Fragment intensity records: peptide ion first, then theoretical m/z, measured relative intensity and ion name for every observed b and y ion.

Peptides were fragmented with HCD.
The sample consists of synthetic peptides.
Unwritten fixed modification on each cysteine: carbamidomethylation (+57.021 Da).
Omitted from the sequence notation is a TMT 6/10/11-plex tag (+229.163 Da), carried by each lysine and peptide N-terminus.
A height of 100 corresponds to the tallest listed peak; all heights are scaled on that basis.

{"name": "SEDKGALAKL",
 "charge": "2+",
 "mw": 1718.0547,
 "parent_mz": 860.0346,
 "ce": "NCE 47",
 "mz": [561.272, 560.397, 446.245, 975.551, 1046.588, 317.202, 489.360, 918.530, 801.540, 673.481, 1159.672, 1230.709, 579.902, 1158.797, 488.279],
 "intensity": [100, 32, 31, 31, 30, 28, 27, 20, 16, 13, 12, 12, 9, 6, 5],
 "label": ["b3", "y3", "b2", "b5", "b6", "b1", "y2", "b4", "y6", "y4", "b7", "b8", "y7++", "y7", "b5++"]}

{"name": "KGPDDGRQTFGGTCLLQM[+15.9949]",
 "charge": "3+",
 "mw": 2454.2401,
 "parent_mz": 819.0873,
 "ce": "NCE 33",
 "mz": [1025.033, 166.053, 968.491, 1081.575, 428.768, 486.282, 294.112, 971.556, 856.529, 587.428, 888.476, 407.196, 1145.604, 837.952, 592.843, 780.930, 809.441, 294.218, 656.872, 707.396, 644.450, 322.728, 520.280],
 "intensity": [100, 84, 74, 68, 63, 60, 54, 46, 29, 26, 19, 18, 16, 13, 10, 9, 9, 7, 7, 7, 4, 3, 3],
 "label": ["b15++", "y1", "b14++", "b16++", "b4++", "b5++", "y2", "b5", "b4", "b1", "b13++", "y3", "b17++", "b12++", "b7++", "b10++", "b11++", "b1++", "b8++", "b9++", "b2", "b2++", "y4"]}

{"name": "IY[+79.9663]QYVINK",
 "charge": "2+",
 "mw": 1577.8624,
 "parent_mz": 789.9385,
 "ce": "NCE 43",
 "mz": [343.254, 490.319, 376.276, 714.343, 603.403, 877.406, 586.284, 976.474, 702.471, 865.534, 1089.558, 993.593, 1203.601, 1236.623],
 "intensity": [100, 81, 71, 59, 56, 47, 41, 24, 23, 12, 5, 3, 2, 2],
 "label": ["b1", "y2", "y1", "b3", "y3", "b4", "b2", "b5", "y4", "y5", "b6", "y6", "b7", "y7"]}

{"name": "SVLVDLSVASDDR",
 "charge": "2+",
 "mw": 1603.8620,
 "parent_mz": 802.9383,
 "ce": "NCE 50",
 "mz": [317.202, 175.119, 290.146, 416.271, 529.355, 743.450, 628.423, 862.427, 405.173, 492.205, 563.242, 749.342, 856.534, 662.310],
 "intensity": [100, 99, 78, 60, 38, 33, 9, 4, 3, 2, 2, 2, 2, 1],
 "label": ["b1", "y1", "y2", "b2", "b3", "b5", "b4", "y8", "y3", "y4", "y5", "y7", "b6", "y6"]}

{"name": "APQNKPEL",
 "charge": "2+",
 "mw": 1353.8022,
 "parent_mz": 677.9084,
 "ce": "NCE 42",
 "mz": [301.207, 1054.609, 499.313, 612.361, 715.455, 640.362, 358.197, 829.498, 526.319, 398.260, 957.557, 527.808, 261.145],
 "intensity": [100, 35, 21, 17, 17, 16, 14, 13, 11, 5, 4, 3, 1],
 "label": ["b1", "y7", "b5++", "b7++", "y4", "b4", "y3", "y5", "b3", "b2", "y6", "y7++", "y2"]}

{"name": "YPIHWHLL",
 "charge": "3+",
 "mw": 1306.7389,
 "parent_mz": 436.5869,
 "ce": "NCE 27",
 "mz": [532.287, 132.102, 393.234, 409.737, 603.370, 370.718, 463.758, 588.829, 740.429, 926.509, 245.186, 568.324, 705.383, 353.195, 382.245],
 "intensity": [100, 88, 54, 52, 32, 26, 23, 19, 19, 18, 16, 12, 12, 10, 10],
 "label": ["b6++", "y1", "b1", "y6++", "b3", "b4++", "b5++", "b7++", "b4", "b5", "y2", "y4", "y5", "y5++", "y3"]}

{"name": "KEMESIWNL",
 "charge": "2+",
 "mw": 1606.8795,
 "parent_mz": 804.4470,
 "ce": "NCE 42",
 "mz": [532.297, 488.781, 1063.586, 976.554, 588.839, 587.428, 716.471, 681.878, 847.511, 246.145, 1176.670, 738.900],
 "intensity": [100, 62, 29, 23, 18, 12, 9, 6, 6, 5, 5, 4],
 "label": ["b5++", "b4++", "b5", "b4", "b6++", "b1", "b2", "b7++", "b3", "y2", "b6", "b8++"]}

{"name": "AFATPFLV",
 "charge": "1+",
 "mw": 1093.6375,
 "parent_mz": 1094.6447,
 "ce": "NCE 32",
 "mz": [620.361, 519.313, 448.276, 301.207, 576.339, 864.482, 475.292, 231.170, 977.566, 378.239],
 "intensity": [100, 81, 47, 37, 24, 9, 8, 7, 2, 1],
 "label": ["b4", "b3", "b2", "b1", "y5", "b6", "y4", "y2", "b7", "y3"]}

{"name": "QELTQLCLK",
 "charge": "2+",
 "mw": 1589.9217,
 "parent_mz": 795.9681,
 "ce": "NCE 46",
 "mz": [487.271, 358.229, 600.355, 376.276, 701.403, 829.462, 489.360, 649.390, 762.474, 942.546],
 "intensity": [100, 72, 37, 31, 23, 21, 13, 13, 7, 3],
 "label": ["b2", "b1", "b3", "y1", "b4", "b5", "y2", "y3", "y4", "b6"]}